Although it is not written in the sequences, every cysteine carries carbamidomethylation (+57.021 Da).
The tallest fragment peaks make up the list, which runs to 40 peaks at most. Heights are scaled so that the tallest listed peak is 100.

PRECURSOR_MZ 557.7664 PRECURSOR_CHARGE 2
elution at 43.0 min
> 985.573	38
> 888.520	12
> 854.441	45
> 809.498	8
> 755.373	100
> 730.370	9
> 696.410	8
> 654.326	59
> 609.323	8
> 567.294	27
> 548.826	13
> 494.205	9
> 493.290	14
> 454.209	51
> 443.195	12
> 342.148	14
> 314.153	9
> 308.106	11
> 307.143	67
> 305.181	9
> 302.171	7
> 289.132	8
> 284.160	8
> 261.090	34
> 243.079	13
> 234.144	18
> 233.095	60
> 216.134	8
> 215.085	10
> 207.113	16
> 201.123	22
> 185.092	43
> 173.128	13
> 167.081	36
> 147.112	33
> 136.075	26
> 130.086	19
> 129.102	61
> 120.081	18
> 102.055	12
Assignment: EMVTSLFCK (prob. 99%)
Mods: only the fixed ones | Molecular formula: C48H79N11O15S2 | Calculated monoisotopic mass: 1113.5199 Da | Precursor error: -1.4 ppm | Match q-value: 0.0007 | Protein: Ryanodine receptor 2 (RYR2, Q92736) | Taxon: Homo sapiens | Precursor neutral mass: 1113.518 Da
Peak labels: 102.055 a1+, 120.081 immonium F, 129.102 y1-H2O+, 130.086 y1-NH3+, 147.112 y1+, 173.128 internal-VT-CO, 201.123 internal-VT, 233.095 a2+, 243.079 b2-H2O+, 261.090 b2+, 284.160 internal-TSL-H2O, 289.132 y2-H2O+, 302.171 internal-TSL, 307.143 y2+, 308.106 internal-FC, 342.148 b3-H2O+, 443.195 b4-H2O+, 454.209 y3+, 567.294 y4+, 654.326 y5+, 755.373 y6+, 854.441 y7+

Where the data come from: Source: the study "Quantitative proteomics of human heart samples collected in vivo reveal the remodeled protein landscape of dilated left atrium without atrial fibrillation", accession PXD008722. The material is from Homo sapiens. Sample conditions: material: right atrium biopsy; clinical group: mitral valve regurgitation; fraction: 11. For digestion, trypsin was used. Instrument: Q Exactive (fragmentation by HCD).